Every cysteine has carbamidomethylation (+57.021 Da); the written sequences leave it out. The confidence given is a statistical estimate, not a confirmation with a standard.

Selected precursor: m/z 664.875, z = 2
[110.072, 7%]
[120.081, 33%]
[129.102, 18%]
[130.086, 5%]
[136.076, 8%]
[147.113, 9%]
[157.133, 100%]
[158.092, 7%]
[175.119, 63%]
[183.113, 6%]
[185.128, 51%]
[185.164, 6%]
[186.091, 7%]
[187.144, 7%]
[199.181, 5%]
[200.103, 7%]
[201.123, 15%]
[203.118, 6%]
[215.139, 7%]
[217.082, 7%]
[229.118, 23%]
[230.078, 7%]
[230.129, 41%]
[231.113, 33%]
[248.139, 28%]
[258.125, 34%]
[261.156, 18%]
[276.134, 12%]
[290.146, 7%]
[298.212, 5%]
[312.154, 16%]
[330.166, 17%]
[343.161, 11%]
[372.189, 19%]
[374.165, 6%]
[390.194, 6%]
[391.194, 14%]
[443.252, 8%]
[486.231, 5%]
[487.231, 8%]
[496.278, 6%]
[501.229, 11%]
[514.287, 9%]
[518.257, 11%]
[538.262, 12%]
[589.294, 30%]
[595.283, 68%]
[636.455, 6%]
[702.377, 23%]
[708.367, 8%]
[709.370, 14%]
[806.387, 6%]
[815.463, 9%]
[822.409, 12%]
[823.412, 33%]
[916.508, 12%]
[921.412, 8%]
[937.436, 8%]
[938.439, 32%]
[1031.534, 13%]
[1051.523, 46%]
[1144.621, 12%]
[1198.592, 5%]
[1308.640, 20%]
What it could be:
1. AILDTLLAQENK - secure
Formula: C58H101N15O20; Precursor neutral mass: 1327.735 Da; Stretches of unproven order: A1-I2
Ions assigned: [(147.113, "y1"), (261.156, "y2"), (390.194, "y3"), (518.257, "y4"), (589.294, "y5"), (702.377, "y6"), (815.463, "y7"), (916.508, "y8"), (1031.534, "y9"), (1144.621, "y10"), (185.128, "b2"), (298.212, "b3"), (514.287, "b5"), (129.102, "y1-H2O"), (130.086, "y1-NH3"), (372.189, "y3-H2O"), (501.229, "y4-NH3"), (496.278, "b5-H2O"), (157.133, "a2"), (312.154, "LDT-H2O internal"), (330.166, "LDT internal"), (443.252, "ILDT internal")]

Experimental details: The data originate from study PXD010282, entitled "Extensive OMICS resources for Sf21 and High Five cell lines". Species in the dataset: Spodoptera frugiperda and Trichoplusia ni. Experimental condition: strain: Sf21; material: cells; extract: tryptic peptides, high pH reversed-phase prefractionated; method: MaxQuant Andromeda peak list, HCD FTMS. The enzyme used for digestion was trypsin. Charge deconvolution was applied to those fragments whose charge was readable.